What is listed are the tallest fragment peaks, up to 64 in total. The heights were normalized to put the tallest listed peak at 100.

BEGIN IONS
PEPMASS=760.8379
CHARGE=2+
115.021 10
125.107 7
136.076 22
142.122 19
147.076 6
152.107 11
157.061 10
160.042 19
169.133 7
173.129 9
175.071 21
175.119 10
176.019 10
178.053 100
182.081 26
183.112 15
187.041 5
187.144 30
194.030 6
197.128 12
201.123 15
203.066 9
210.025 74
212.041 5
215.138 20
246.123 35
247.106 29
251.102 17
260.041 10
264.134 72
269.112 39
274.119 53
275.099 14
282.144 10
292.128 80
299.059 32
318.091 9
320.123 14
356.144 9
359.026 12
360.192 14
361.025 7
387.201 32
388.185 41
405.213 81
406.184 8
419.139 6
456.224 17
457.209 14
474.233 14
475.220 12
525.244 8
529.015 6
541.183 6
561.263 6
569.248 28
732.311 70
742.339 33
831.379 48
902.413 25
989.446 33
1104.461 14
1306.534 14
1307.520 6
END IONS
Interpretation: LTSDDSAVYYC[+57.0215]AR, 0.99
Mass error: -0.0 ppm; Matched intensity: 23%; Neutral mass: 1519.661 Da
Assigned peaks: 136.076 Imm-Y, 175.119 y_1, 187.144 a_2, 197.128 b_2-H2O, 215.138 b_2, 318.091 SDD internal, 406.184 y_3, 419.139 TSDD internal, 569.248 y_4, 732.311 y_5, 831.379 y_6, 902.413 y_7, 989.446 y_8, 1306.534 y_11

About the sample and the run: The biological material was derived from Mus musculus. Testis lysates immunoprecipitated with calmodulin 1/2/3 antibody cross-linked to Protein A/G magnetic beads; eluents analysed by nanoLC-MS/MS on Q Exactive HF(-X), HCD; MaxQuant LFQ. Sample conditions: strain: C57BL/6J; material: testis; time: 8 weeks of age; extract: calmodulin immunoprecipitation eluate. Digestion: trypsin. Spectrometer: Q Exactive HF. Where isotope peaks gave a fragment's charge, it was converted to its singly charged m/z.